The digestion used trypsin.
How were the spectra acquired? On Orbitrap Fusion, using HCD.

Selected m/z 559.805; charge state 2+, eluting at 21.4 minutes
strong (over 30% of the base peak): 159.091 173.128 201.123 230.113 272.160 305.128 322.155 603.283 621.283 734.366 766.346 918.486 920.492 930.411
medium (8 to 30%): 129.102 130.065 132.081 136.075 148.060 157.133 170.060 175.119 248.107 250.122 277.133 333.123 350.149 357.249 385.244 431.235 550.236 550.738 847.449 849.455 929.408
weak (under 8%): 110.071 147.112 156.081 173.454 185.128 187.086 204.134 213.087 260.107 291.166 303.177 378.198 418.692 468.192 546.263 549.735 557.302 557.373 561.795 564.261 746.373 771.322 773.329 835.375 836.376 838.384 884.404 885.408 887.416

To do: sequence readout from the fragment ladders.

With a charge of 2+, the precursor at m/z 559.805 amounts to 1117.595 Da as a neutral molecule.

The y series is read from the C-terminus and starts from water plus a proton (19.018):
y1 147.112: +128.094 = K
y2 204.134: +57.022 = G
y3 291.166: +87.032 = S
y4 378.198: +87.032 = S
y? 564.261: +186.063 = a gap consistent with W, or A + D, or E + G
y? 621.283: +57.022 = G
y? 734.366: +113.083 = L/I
y? 847.449: +113.083 = L/I
y? 918.486: +71.037 = A
From the last y ion to the intact peptide (MH+): 200.12 = a gap consistent with L/I + S, or T + V

We read the b series from the N-terminus, starting from a proton (1.007):
b2 201.123: +200.116 = a gap consistent with L/I + S, or T + V
b3 272.160: +71.037 = A
b4 385.244: +113.084 = L/I

From these steps alone: [gap 200.116]ALLG[gap 186.063]SSGK. Each L may be isoleucine.

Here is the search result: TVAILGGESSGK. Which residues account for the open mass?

200.116 = TV (calculated 200.116)
186.063 = GE (calculated 186.064)
Calculated mass 1117.598 Da; observed 1117.595 Da.

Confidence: 0.99
Annotated peaks:
129.102  y1-H2O+
147.112  y1+
173.128  a2+
201.123  b2+
204.134  y2+
272.160  b3+
291.166  y3+
357.249  a4+
378.198  y4+
385.244  b4+
564.261  y6+
621.283  y7+
734.366  y8+
847.449  y9+
918.486  y10+